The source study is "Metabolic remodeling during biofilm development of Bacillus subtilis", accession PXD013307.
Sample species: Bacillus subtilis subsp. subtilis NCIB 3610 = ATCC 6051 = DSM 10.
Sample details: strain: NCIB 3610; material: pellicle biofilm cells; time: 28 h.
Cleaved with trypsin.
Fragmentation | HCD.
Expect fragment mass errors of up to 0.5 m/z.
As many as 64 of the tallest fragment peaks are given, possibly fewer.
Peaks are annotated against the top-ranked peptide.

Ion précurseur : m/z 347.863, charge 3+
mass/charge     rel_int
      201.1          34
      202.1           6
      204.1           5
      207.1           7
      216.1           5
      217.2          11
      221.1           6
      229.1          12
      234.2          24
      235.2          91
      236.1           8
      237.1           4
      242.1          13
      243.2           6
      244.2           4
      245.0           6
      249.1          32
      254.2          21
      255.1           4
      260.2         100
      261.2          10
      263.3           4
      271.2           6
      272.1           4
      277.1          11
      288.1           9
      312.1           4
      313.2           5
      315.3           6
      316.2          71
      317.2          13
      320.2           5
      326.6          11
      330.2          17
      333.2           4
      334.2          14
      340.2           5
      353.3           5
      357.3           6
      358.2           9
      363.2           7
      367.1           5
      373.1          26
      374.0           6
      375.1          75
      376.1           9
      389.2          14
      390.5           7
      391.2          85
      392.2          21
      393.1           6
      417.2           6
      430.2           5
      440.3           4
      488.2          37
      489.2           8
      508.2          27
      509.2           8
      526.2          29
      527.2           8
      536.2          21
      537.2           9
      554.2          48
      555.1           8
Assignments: y2 (260.2), y3 (375.1), y4 (488.2), b2 (235.2), b4 (391.2), b5 (554.2), y3-NH3 (358.2), a2 (207.1), b3 or b6++ (334.2), y3 iso1 (376.1), b4 iso1 (392.2), y4 iso1 (489.2), b5 iso1 (555.1)
Match: HPVGYIDLK [99%]
Mods: none
Protein match: Dipeptide-binding protein DppE (dppE, P26906)
Position in protein: 530-538
Neutral mass: 1040.567 Da